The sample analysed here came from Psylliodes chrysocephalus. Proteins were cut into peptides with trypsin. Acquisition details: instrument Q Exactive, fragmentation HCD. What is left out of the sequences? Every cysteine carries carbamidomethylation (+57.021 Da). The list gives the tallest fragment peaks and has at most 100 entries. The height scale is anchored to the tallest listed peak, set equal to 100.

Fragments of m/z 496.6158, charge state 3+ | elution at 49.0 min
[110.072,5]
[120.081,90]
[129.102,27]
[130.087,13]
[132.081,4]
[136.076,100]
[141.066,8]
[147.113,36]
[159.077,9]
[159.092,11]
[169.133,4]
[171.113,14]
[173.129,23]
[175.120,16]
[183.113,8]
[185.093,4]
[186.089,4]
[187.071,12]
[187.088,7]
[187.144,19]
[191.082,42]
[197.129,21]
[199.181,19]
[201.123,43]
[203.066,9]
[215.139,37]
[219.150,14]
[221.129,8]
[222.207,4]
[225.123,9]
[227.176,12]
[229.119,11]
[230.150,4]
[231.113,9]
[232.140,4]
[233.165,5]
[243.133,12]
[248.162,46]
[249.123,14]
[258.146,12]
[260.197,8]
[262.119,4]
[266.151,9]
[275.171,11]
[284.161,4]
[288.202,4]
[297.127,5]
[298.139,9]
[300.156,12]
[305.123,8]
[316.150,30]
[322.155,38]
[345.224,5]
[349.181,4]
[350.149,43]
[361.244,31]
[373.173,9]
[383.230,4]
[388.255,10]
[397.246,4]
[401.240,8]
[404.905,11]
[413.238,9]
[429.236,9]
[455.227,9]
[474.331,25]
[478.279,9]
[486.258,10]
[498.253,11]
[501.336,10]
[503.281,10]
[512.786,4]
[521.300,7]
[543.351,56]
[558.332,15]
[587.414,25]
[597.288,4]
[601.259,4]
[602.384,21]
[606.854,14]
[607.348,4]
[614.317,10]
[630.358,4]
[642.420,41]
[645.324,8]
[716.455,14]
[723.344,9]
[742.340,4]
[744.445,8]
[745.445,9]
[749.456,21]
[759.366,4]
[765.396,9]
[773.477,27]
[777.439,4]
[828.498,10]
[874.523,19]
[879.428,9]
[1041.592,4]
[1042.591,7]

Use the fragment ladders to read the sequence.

The precursor is at m/z 496.6158, its charge is 3+, and its neutral mass is 1486.826 Da.

From the C-terminus, the y series, with water plus one proton (19.018) as its origin:
y1 147.113: +128.095 = K
y2 248.162: +101.049 = T
y3 361.244: +113.082 = L/I
y4 474.331: +113.087 = L/I
y5 587.414: +113.083 = L/I
y6 716.455: +129.041 = E
y7 773.477: +57.022 = G
y8 874.523: +101.046 = T
What is left from the last y ion to MH+: 613.31 = residues left unassigned

b ladder, starting at 1.007 for a proton, read from the N-terminus:
b2 201.123: +200.116 = possibly L/I + S, or T + V (order not shown)
b3 316.150: +115.027 = D
b4 429.236: +113.086 = L/I
b5 486.258: +57.022 = G
b6 614.317: +128.059 = Q

These steps get as far as <200.116>DLGQTGELLLTK, leaving the gaps open. Leu and Ile weigh the same, so both are written L.

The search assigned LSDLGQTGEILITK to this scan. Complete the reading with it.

200.116 = LS (calculated 200.116)
Calculated mass 1486.824 Da; observed 1486.826 Da.

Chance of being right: 0.99
Fragment ions: [(129.10, "y1-H2O"), (130.09, "y1-NH3"), (147.11, "y1"), (173.13, "a2"), (183.11, "b2-H2O"), (201.12, "b2"), (230.15, "y2-H2O"), (248.16, "y2"), (298.14, "b3-H2O"), (300.16, "internal GEI"), (316.15, "b3"), (361.24, "y3"), (373.17, "internal SDLG"), (401.24, "a4"), (413.24, "internal GEIL"), (429.24, "b4"), (474.33, "y4"), (486.26, "b5"), (521.30, "y10-H2O++"), (587.41, "y5"), (597.29, "b6-NH3"), (614.32, "b6"), (716.46, "y6"), (773.48, "y7"), (874.52, "y8"), (1041.59, "y10-H2O"), (1042.59, "y10-NH3")]